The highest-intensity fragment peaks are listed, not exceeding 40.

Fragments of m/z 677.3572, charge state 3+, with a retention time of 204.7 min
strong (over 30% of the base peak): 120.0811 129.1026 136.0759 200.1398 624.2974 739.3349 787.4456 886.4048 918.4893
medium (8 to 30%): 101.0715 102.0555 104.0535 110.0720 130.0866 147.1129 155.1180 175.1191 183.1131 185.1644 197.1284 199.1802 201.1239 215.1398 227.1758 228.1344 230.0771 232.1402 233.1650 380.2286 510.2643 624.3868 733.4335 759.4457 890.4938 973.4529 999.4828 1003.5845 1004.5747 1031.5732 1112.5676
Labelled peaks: 175.12 = y1 | 510.26 = y4 | 739.33 = y6 | 886.40 = y7 | 999.48 = y8 | 1112.57 = y9 | 624.39 = b6 | 787.45 = b7 | 918.49 = b8 | 1031.57 = b9 | 120.08 = b2-NH3^2 | 759.45 = a7 | 890.49 = a8 | 199.18 = internal-LI-CO | 227.18 = internal-LI | 230.08 = internal-DN | 104.05 = immonium M | 136.08 = immonium Y
Best hit: VRTPGIYMLIFDNTFSR
Probability: 99%
Elemental formula: C93H144N24O25S
Error: +2.1 ppm
Species: Homo sapiens
Measured neutral mass: 2029.050 Da

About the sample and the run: The sample comes from Homo sapiens. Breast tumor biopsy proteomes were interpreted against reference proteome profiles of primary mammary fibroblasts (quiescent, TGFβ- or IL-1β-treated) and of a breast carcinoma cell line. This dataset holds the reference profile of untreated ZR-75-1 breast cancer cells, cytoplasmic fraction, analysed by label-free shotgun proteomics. Recorded for this sample: strain: ZR-75-1; material: cultured breast cancer cells; health: breast carcinoma cell line; method: label-free LC-MS/MS, Q Exactive. Proteins were cut into peptides with trypsin. Fragmentation was carried out by HCD.